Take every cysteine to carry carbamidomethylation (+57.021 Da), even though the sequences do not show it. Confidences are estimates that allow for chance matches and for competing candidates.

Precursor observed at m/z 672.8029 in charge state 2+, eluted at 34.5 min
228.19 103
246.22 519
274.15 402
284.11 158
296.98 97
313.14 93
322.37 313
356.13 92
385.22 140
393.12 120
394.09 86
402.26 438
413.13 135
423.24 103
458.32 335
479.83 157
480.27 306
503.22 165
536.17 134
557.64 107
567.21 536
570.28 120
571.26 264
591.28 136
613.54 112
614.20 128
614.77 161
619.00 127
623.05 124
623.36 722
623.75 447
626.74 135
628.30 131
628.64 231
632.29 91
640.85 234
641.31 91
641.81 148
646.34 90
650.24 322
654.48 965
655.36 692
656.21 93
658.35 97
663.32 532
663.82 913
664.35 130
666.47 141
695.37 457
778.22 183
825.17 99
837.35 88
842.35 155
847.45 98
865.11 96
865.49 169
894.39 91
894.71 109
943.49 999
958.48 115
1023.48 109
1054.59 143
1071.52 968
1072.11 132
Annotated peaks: y2 at 322.37, y3 at 423.24, y4 at 480.27, y5 at 567.21, y6 at 695.37, y7 at 842.35, y8 at 943.49, y9 at 1071.52, b2 at 274.15, b3 at 402.26, b4 at 503.22, b5 at 650.24, b6 at 778.22, b7 at 865.49, b9 at 1023.48, b3-NH3 at 385.22, b5-H2O at 632.29, b7-H2O at 847.45, a2 at 246.22, a7 at 837.35, a8 at 894.39, p-H2O++ at 663.82
Top candidate: CIQTM[Oxidation]QSGTFR (0.99)
Modified residues: oxidation on M5 | Mass error: -3.7 ppm | Matched intensity: 47% | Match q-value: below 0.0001 | Source protein: CBS domain-containing protein (AB1Y20_004148, A0AB34J731) | Protein positions: 128-138 | Taxon: Prymnesium parvum | Observed mass: 1343.591 Da | Residues whose order the peaks leave open: C1-I2, F10-R11

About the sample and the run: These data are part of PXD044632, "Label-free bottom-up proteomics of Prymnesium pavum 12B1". Biological source: Prymnesium parvum. Sample details: strain: 12B1; material: lyophilized cell pellet; extract: tryptic peptides (urea/SDS lysate). The enzyme used for digestion was trypsin. Run on Orbitrap Fusion, fragmented with CID. Fragment m/z values are accurate only to about 0.5.